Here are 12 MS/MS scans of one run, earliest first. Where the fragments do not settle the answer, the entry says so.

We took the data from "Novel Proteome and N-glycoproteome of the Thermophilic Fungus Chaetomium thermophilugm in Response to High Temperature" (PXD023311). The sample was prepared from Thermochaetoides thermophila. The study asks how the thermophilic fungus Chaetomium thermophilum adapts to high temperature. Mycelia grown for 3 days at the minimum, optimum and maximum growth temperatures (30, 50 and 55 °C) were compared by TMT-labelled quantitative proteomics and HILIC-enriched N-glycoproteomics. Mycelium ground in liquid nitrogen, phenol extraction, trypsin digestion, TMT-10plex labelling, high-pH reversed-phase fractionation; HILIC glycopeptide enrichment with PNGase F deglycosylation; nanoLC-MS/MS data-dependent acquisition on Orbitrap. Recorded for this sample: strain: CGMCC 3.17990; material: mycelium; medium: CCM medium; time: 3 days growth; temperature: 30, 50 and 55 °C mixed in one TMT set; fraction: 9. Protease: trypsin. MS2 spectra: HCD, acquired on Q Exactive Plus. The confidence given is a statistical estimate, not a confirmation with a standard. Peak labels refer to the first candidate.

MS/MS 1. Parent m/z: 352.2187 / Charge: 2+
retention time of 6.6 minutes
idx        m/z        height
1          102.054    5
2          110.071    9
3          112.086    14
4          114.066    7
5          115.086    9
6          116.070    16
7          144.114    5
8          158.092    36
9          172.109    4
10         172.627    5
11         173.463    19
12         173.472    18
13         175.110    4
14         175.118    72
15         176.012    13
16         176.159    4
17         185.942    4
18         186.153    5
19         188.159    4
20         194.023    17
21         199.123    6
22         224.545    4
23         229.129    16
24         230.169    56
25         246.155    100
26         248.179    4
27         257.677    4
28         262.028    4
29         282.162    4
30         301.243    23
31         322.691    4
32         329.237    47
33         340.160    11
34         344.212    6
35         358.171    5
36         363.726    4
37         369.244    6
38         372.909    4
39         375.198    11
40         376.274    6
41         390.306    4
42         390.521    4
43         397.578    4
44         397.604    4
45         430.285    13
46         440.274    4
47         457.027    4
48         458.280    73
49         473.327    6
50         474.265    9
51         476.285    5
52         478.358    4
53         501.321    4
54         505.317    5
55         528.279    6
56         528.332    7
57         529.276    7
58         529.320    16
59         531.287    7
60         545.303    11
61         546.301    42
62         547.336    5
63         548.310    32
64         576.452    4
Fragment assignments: no ion series assigned
Top hit: unidentified

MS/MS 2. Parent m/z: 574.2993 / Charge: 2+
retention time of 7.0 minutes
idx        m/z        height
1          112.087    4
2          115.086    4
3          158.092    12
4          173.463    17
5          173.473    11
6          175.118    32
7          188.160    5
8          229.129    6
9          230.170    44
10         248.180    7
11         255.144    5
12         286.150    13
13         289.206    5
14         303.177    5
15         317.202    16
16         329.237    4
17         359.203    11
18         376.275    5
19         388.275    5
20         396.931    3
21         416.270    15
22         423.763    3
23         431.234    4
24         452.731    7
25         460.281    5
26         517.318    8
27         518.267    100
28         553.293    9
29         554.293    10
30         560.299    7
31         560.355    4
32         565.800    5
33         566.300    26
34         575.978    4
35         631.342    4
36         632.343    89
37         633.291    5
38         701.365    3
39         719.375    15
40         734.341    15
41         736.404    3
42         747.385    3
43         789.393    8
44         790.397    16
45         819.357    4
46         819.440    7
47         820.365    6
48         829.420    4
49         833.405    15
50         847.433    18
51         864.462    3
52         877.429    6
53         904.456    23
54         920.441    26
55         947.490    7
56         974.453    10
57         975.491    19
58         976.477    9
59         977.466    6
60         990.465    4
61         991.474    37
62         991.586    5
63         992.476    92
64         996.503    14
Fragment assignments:
y1+ 175.12
y3+ 359.20
y8+ 819.36
b1+ 329.24
b2+ 416.27
b6+ 789.39
y1-NH3+ 158.09
y2-NH3+ 255.14
a2+ 388.28
imm. R-NH3 112.09
cleaved tag 230.17
Top hit: (tmt)-VSGSNDSPR (prob. 45%)

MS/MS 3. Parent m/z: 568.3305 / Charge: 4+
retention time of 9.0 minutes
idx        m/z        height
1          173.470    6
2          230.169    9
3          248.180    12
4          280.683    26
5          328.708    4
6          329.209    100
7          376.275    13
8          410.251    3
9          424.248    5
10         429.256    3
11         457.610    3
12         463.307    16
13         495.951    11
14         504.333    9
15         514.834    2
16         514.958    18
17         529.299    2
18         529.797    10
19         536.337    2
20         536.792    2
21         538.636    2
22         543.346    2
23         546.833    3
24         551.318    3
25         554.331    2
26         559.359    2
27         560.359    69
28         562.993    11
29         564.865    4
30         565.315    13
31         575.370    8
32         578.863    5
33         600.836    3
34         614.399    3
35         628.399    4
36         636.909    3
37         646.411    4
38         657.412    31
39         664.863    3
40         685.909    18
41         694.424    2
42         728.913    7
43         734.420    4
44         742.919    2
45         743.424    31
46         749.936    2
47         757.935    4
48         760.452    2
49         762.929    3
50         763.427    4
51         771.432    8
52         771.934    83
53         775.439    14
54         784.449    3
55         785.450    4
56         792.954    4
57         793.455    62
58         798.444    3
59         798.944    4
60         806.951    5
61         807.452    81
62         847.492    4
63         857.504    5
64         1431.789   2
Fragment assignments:
y1+ 376.28
y2+ 463.31
y3+ 560.36
y3++ 280.68
y4+ 657.41
y4++ 329.21
b6++ 543.35
b7++ 578.86
b8++ 628.40
b9++ 685.91
b9+++ 457.61
b10++ 743.42
b10+++ 495.95
b11++ 771.93
b11+++ 514.96
b12++ 807.45
b12+++ 538.64
b10-H2O++ 734.42
b11-H2O++ 762.93
b11-NH3++ 763.43
b12-H2O++ 798.44
b12-NH3++ 798.94
cleaved tag 230.17
Top hit: (tmt)-K(tmt)RPASSAVDDGAPPSK(tmt) (prob. 95%)
Elemental formula: C90[13C]12H171N24[15N]3O30
Theoretical neutral mass: 2269.2999 Da
Bonds covered: 10 of 15
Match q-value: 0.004
From protein: E3 ubiquitin protein ligase (CTHT_0025710, G0S619)
Location: 5-20
Order not fixed by the main ion series: K1-S6

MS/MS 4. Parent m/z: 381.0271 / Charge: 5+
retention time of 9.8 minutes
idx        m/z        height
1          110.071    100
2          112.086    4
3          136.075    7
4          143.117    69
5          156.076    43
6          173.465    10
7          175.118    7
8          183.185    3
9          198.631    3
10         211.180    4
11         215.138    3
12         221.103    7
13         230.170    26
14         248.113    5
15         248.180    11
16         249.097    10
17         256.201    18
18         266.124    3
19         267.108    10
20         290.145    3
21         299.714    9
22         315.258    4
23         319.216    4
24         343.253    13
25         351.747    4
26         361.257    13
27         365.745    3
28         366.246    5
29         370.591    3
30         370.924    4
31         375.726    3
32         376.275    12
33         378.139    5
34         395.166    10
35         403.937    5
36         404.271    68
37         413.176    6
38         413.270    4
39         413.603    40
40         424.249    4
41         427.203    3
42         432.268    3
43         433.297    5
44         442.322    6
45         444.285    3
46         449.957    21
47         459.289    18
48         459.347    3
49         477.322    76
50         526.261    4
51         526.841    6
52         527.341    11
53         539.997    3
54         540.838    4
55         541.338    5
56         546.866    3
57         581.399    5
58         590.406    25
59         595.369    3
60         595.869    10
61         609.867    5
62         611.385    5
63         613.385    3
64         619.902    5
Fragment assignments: no ion series assigned
Top hit: unassigned

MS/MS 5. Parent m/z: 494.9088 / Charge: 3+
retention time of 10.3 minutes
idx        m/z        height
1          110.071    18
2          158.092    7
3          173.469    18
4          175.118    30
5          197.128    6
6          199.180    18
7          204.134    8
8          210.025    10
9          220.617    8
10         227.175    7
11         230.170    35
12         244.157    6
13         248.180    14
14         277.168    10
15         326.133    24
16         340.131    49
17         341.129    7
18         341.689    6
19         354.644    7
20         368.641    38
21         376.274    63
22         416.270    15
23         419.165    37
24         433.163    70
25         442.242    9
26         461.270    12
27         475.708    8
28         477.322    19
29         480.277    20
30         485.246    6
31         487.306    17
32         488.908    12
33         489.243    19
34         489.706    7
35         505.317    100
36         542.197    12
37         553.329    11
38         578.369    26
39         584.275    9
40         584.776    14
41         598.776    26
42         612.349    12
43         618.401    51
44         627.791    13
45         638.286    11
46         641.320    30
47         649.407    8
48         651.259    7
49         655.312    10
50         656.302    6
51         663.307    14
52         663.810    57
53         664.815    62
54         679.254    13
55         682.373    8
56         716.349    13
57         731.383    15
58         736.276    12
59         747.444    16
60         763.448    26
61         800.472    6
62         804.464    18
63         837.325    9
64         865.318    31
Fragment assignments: no ion series assigned
Top hit: no reliable match

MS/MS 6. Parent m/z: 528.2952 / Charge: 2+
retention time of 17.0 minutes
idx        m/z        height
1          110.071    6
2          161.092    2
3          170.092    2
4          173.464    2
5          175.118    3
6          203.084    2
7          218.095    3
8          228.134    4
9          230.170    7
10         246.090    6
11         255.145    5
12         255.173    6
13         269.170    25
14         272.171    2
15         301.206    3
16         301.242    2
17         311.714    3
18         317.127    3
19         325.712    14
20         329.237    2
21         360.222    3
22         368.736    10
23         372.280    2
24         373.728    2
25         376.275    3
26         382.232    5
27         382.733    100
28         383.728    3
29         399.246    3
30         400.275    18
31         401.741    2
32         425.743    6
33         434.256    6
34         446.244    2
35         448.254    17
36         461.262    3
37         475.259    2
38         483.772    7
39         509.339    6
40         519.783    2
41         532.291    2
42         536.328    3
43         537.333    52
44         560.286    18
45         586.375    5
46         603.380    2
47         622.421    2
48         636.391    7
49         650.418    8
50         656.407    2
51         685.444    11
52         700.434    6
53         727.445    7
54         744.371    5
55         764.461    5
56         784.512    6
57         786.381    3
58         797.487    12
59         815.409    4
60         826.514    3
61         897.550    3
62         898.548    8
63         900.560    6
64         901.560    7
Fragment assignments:
y2+ 161.09
b1+ 301.21
b2+ 400.28
b3+ 537.33
b4+ 650.42
b4++ 325.71
b5+ 764.46
b5++ 382.73
b6++ 448.25
b7++ 483.77
b5-H2O++ 373.73
b7-NH3++ 475.26
a2+ 372.28
a3+ 509.34
a4+ 622.42
precursor-NH3++ 519.78
internal-MA 203.08
internal-NM-CO 218.10
internal-IN 228.13
internal-NM 246.09
internal-NMA 317.13
imm. H 110.07
cleaved tag 230.17
Top hit: (tmt)-AVHINMAA (prob. 90%)
Elemental formula: C43[13C]4H79N12[15N]O12S
Theoretical neutral mass: 1054.5796 Da
Bonds covered: 7 of 7
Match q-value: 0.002
From protein: aldehyde dehydrogenase (NAD(+)) (CTHT_0024230, G0S5B6)
Location: 490-497
Order not fixed by the main ion series: none
Looks chimeric with: (tmt)-VASVVVPR, 2+, precursor 528.34. Ions: y1+ 175.12, y2+ 272.17, b4+ 586.38, y6+ 656.41, b5+ 685.44, y7+ 727.45, b6+ 784.51

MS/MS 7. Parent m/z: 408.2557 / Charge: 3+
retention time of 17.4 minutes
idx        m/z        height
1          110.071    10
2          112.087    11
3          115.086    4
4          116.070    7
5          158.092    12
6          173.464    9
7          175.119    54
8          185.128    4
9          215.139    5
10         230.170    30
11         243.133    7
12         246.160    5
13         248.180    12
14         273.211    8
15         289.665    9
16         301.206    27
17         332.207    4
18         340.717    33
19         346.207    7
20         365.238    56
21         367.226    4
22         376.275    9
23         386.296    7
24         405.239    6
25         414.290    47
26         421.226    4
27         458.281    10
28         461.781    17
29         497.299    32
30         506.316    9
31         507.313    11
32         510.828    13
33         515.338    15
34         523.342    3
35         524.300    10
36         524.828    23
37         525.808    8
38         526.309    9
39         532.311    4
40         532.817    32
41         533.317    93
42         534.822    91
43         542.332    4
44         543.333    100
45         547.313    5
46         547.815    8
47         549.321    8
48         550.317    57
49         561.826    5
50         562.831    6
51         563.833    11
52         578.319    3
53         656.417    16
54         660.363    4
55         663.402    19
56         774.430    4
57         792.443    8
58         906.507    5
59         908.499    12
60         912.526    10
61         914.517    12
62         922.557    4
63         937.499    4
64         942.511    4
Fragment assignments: no ion series assigned
Top hit: not identified

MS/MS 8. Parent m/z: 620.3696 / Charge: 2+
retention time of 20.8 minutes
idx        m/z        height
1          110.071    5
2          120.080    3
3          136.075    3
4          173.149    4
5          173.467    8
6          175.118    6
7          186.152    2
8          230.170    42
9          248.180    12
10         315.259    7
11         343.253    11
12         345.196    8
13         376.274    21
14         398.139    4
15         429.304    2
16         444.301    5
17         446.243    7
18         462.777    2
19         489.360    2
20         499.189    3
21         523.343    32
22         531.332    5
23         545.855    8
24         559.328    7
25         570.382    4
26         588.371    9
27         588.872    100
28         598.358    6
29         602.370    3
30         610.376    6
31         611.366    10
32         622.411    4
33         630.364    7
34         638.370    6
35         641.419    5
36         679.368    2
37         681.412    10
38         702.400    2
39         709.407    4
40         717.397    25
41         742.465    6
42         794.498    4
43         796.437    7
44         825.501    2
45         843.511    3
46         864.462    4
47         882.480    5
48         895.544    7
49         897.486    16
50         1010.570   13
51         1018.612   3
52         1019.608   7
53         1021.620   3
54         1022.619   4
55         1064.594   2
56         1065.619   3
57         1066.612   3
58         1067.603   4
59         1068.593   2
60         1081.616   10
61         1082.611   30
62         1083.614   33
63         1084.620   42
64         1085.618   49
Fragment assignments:
y1+ 376.27
y2+ 523.34
y3+ 638.37
y4+ 709.41
y5+ 796.44
y6+ 897.49
b1+ 343.25
b2+ 444.30
b3+ 531.33
b4+ 602.37
b5+ 717.40
b6+ 864.46
a1+ 315.26
precursor-H2O++ 611.37
imm. F 120.08
cleaved tag 230.17
Top hit: (tmt)-LTSADFK(tmt) (prob. 85%)
Elemental formula: C51[13C]8H96N10[15N]2O16
Theoretical neutral mass: 1238.7276 Da
Bonds covered: 6 of 6
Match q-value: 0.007
From protein: Putative rho1 guanine nucleotide exchange factor (CTHT_0013450, G0S1F9)
Location: 774-780
Order not fixed by the main ion series: none

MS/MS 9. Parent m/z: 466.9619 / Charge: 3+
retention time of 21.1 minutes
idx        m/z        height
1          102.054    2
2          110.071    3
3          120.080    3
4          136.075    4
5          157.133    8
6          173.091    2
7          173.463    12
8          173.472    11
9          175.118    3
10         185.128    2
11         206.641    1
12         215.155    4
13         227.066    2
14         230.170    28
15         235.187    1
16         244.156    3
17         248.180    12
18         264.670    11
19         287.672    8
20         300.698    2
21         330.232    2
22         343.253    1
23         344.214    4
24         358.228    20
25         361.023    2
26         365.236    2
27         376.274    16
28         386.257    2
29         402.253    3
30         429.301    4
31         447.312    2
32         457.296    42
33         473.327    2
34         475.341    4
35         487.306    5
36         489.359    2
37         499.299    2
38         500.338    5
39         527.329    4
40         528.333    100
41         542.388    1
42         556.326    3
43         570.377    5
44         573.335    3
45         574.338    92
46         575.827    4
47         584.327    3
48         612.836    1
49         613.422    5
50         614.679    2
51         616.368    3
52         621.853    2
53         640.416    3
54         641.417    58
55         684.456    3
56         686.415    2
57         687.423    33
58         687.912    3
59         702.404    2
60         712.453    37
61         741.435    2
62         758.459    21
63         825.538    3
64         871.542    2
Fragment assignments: no ion series assigned
Top hit: no confident match

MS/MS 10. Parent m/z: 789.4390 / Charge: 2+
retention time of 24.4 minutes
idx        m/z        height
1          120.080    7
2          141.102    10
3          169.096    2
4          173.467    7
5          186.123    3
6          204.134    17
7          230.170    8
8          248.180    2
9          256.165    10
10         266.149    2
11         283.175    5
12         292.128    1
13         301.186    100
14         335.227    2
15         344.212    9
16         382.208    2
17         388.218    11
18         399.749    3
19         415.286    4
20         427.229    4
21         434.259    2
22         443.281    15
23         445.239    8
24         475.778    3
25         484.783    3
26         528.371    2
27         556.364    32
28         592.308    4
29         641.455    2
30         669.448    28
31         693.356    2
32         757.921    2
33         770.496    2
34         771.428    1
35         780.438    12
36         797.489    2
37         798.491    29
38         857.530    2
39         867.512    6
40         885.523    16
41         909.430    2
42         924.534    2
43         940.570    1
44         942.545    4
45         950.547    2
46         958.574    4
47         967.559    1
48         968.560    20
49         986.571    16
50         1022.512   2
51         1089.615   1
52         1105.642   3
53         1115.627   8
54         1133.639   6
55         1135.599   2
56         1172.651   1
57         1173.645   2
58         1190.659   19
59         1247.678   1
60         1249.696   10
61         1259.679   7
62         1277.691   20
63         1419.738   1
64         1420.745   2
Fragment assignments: no ion series assigned
Top hit: unknown

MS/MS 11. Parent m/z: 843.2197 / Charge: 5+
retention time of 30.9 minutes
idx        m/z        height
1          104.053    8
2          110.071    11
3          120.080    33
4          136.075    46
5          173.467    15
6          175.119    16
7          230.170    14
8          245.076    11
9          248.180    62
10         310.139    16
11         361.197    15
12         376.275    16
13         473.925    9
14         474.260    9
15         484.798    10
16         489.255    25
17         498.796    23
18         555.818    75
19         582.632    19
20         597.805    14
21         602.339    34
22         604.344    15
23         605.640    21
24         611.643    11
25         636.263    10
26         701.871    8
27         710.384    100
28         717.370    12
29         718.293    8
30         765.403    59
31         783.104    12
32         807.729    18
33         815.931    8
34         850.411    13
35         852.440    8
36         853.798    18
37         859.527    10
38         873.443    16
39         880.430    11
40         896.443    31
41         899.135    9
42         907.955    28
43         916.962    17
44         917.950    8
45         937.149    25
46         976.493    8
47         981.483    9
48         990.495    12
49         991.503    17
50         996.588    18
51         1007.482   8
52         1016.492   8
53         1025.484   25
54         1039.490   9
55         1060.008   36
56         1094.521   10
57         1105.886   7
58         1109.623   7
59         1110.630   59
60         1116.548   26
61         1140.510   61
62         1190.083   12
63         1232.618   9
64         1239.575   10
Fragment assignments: no ion series assigned
Top hit: no confident match

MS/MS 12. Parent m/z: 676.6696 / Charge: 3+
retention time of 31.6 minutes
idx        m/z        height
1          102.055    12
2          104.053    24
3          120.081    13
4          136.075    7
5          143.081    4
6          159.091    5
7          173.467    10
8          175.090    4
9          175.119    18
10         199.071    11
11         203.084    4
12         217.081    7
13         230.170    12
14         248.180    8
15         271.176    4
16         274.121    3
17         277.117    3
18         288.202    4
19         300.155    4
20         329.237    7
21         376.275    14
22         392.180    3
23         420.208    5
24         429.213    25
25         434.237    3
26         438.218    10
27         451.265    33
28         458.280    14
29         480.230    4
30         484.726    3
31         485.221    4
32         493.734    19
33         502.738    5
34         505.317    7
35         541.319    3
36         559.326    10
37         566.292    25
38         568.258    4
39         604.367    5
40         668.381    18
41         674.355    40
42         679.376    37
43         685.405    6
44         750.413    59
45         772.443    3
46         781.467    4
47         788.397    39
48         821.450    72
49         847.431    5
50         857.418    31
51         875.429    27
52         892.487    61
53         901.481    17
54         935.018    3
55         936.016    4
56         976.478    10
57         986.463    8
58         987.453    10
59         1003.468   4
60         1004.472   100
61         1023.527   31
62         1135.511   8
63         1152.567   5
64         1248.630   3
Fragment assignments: no ion series assigned
Top hit: unknown
Seems to contain ions of: (tmt)-VETDNSEMAAALDYLR, 3+, precursor 676.33. Ions: y1+ 175.12, y2+ 288.20, y3+ 451.27, b2+ 458.28, b3+ 559.33, y4+ 566.29, b4+ 674.36, y5+ 679.38, y6+ 750.41, b5+ 788.40, y7+ 821.45, b6+ 875.43, y8+ 892.49, b7+ 1004.47, y9+ 1023.53, b8+ 1135.51, y10+ 1152.57